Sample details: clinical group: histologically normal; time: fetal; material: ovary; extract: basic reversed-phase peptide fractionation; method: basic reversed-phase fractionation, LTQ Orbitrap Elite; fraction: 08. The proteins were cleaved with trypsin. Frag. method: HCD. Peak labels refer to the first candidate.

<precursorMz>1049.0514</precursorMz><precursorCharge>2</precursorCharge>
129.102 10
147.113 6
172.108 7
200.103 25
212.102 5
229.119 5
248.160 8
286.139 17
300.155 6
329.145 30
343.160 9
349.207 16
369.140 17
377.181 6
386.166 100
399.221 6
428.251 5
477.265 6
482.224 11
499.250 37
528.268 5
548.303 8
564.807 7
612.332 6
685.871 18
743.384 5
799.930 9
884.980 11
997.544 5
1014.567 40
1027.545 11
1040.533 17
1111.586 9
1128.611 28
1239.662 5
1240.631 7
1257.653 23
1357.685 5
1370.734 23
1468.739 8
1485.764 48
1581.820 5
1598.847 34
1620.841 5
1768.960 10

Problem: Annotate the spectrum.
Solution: 147.11 -> y1 | 248.16 -> y2 | 349.21 -> y3 | 477.27 -> y4 | 548.30 -> y5 | 1014.57 -> y9 | 1128.61 -> y10 | 564.81 -> y10²⁺ | 1257.65 -> y11 | 1370.73 -> y12 | 685.87 -> y12²⁺ | 1485.76 -> y13 | 743.38 -> y13²⁺ | 1598.85 -> y14 | 799.93 -> y14²⁺ | 1768.96 -> y16 | 884.98 -> y16²⁺ | 200.10 -> b2 | 329.15 -> b3 | 386.17 -> b4 | 499.25 -> b5 | 612.33 -> b6 | 1620.84 -> b15 | 129.10 -> y1-H2O | 997.54 -> y9-NH3 | 1111.59 -> y10-NH3 | 1240.63 -> y11-NH3 | 1468.74 -> y13-NH3 | 1581.82 -> y14-NH3 | 172.11 -> a2 | 1040.53 -> precursor-NH3²⁺ | 212.10 -> int. NP | 229.12 -> int. VE | 286.14 -> int. VEG | 300.16 -> int. EGL | 399.22 -> int. VEGL

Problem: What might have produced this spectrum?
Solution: {"(+43.01)-GVEGLIDIENPNRVAQTTK": 0.99}